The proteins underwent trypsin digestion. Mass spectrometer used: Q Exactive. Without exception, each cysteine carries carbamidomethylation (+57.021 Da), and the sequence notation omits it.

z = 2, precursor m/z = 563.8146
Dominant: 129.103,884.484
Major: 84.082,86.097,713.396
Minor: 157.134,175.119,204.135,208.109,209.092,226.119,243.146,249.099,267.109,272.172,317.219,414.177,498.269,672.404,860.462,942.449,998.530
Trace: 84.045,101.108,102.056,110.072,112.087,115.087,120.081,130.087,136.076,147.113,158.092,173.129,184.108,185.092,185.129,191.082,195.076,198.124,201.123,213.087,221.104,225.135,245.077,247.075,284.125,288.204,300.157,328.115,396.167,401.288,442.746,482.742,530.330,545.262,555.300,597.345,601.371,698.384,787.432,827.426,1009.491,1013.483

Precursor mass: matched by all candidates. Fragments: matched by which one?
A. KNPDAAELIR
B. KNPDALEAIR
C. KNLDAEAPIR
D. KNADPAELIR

Which one? A, KNPDAAELIR. The matched b and y ions number 11 for A, 9 for B, 6 for C and 9 for D.

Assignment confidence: 99%
Fragment assignments: 84.045 [Imm-E-H2O], 84.082 [Imm-K-NH3], 86.097 [Imm-L/I], 101.108 [a1], 102.056 [Imm-E], 112.087 [Imm-R-NH3], 158.092 [y1-NH3], 175.119 [y1], 225.135 [b2-H2O], 226.119 [b2-NH3], 243.146 [b2], 284.125 [int. PDA], 288.204 [y2], 401.288 [y3], 442.746 [y8 2+], 530.330 [y4], 555.300 [prec-NH3 2+], 601.371 [y5], 672.404 [y6], 787.432 [y7], 884.484 [y8], 998.530 [y9]
Probable co-eluting peptide: LADETVPEPR, 2+, precursor 563.79. Ions: 185.129 [b2], 272.172 [y2], 300.157 [b3], 498.269 [y4], 698.384 [y6], 827.426 [y7], 942.449 [y8]